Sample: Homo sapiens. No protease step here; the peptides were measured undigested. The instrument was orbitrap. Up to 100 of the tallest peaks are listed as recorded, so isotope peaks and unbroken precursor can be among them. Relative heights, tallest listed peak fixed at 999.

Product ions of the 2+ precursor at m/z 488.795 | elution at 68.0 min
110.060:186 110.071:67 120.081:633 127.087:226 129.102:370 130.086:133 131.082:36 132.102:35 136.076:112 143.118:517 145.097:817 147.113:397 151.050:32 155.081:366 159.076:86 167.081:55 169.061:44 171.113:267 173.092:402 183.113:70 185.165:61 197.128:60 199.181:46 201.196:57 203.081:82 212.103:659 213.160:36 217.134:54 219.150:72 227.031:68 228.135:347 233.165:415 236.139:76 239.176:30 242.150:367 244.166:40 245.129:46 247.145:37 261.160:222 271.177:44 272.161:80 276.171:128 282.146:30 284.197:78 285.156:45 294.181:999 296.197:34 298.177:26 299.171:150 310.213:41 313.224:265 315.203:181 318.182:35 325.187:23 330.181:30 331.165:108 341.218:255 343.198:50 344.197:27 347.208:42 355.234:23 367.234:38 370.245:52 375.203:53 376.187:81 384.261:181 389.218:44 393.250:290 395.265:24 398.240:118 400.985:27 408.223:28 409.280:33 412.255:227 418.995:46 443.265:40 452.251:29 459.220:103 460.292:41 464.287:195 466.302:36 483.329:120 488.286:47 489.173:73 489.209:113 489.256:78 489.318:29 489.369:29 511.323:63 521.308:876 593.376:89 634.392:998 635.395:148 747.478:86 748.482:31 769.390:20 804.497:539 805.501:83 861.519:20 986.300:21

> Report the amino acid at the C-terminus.
Lysine, i.e. K.

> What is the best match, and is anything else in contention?
ATGILGAVFK - 0.99

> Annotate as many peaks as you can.
y2	294.181
y6	634.392
y5	521.308
a2	145.097
b3-H2O	212.103
imm. F	120.081
y8	804.497
internal GI-CO	143.118
b2	173.092
y1	147.113
y1-H2O	129.102
internal LGA	242.150
b2-H2O	155.081
internal GAV	228.135
y3	393.250
internal GI	171.113
internal GILG	341.218
y5 2+	261.160
y4	464.287
a4	315.203
y6 M+1	635.395
y1-NH3	130.086
y2-H2O	276.171
y7	747.478
internal TG	159.076
y8 M+1	805.501
internal TGI	272.161
internal GIL	284.197
internal VF-CO	219.150
internal GAVF	375.203
b4	343.198
internal VF	247.145
internal TG-CO	131.082
internal AVF	318.182
y7 M+1	748.482
b4 M+1	344.197
internal ILGA	355.234
b4-H2O	325.187

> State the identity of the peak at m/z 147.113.
The signal at m/z 147.113 is annotated y1: the last residue (K), charge 1+.